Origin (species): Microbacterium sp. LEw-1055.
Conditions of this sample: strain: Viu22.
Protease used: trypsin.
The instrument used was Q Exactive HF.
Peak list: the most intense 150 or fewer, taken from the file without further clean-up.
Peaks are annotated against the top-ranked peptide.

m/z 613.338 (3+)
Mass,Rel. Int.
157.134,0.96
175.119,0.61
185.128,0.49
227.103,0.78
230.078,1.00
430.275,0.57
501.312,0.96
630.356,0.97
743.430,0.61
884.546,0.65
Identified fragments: 157.134 a2; 175.119 y1; 185.128 b2; 430.275 y4; 501.312 y5; 630.356 y6
Best match: AIGGHIVGMSTALEAIAAR (probable)
PTMs: none | Theoretical neutral mass: 1836.9880 Da | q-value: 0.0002